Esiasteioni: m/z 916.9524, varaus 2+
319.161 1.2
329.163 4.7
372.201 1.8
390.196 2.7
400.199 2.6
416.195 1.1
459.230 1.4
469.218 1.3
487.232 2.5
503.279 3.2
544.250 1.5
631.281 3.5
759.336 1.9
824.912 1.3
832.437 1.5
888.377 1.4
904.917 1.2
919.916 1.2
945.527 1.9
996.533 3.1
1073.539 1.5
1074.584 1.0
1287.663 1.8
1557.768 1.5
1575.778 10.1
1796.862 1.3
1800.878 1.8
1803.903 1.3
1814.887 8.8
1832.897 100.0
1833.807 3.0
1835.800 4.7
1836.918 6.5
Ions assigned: y3 (319.161) | y4 (390.196) | y5 (503.279) | y8 (832.437) | y9 (945.527) | y10 (1074.584) | y16 (1575.778) | b3 (329.163) | b4 (400.199) | b5 (487.232) | b6 (544.250) | b7 (631.281) | b8 (759.336) | b9 (888.377) | y16-H2O (1557.768) | b5-H2O (469.218) | a4 (372.201) | a5 (459.230) | precursor (1832.897)
Ranked matches:
- WAAASGSQELDTLLAGDK (prob. 99%)
PTMs: none; Formula: C79H125N21O29; Theoretical neutral mass: 1831.8952 Da; Precursor error: -2.7 ppm; Bond coverage: 12 of 17; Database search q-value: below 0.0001; From protein: assimilatory sulfite reductase (NADPH) (Amuc_0631, B2UPJ1); Organism: Akkermansia muciniphila; Neutral mass: 1831.890 Da

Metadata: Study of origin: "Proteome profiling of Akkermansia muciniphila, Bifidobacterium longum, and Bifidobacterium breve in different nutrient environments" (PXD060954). Source species: Akkermansia muciniphila ATCC BAA-835. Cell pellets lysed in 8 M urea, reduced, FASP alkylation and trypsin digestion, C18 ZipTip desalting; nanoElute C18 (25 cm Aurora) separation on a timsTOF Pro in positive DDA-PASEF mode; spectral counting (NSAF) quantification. The sample: strain: ATCC BAA-835; treatment: monoculture; medium: BHI base medium; material: cell pellet; time: 24 h. Digest: trypsin. What were the spectra measured on? timsTOF Pro.